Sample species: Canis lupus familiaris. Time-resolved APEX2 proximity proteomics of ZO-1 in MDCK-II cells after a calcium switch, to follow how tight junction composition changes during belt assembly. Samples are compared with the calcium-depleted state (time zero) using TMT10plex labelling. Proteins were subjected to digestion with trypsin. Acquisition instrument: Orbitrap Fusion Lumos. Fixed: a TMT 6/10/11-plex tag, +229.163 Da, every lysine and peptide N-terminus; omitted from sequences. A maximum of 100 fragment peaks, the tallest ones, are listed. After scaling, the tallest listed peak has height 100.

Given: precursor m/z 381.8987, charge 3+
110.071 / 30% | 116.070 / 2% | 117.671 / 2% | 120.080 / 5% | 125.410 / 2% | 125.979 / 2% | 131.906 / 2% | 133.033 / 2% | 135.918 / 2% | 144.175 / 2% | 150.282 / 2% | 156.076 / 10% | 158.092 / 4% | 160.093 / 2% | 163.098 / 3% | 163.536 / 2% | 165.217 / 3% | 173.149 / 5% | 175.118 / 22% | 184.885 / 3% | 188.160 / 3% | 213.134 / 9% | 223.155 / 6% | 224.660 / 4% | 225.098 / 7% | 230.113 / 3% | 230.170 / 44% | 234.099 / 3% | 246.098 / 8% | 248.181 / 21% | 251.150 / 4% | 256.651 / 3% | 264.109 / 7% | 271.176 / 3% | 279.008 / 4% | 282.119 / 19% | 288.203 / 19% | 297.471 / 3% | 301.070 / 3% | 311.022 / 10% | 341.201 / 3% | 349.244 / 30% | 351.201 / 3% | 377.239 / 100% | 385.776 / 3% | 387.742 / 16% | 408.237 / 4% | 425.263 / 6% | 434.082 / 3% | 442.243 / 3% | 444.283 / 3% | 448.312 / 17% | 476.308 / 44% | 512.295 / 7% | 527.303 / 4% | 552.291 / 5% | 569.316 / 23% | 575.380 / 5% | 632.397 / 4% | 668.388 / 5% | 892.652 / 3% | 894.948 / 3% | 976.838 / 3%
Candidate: FVVGSHIR, 0.99
Molecular formula: C50[13C]4H87N14[15N]O12 | Calculated mass: 1142.6763 Da | Precursor error: -1.8 ppm | Matched intensity: 74% | Bond coverage: 7 of 7 | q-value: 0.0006 | Protein match: DNA replication licensing factor MCM2 (MCM2, A0A8C0TZW4) | Position in protein: 678-685 | Protein's organism: Canis lupus | Observed mass: 1142.674 Da | Order not shown by the fragments: none
Annotated peaks: 377.239 [b1]; 230.170 [tag ion]; 476.308 [b2]; 110.071 [immonium H]; 349.244 [a1]; 569.316 [y5]; 175.118 [y1]; 282.119 [internal GSH]; 288.203 [y2]; 448.312 [a2]; 213.134 [y3²⁺]; 512.295 [y4]; 225.098 [internal SH]; 264.109 [internal GSH-H2O]; 425.263 [y3]; 223.155 [internal HI-CO]; 120.080 [immonium F]; 575.380 [b3]; 552.291 [y5-NH3]; 668.388 [y6]; 251.150 [internal HI]; 158.092 [y1-NH3]; 632.397 [b4]; 408.237 [y3-NH3]; 271.176 [y2-NH3]; 256.651 [y4²⁺]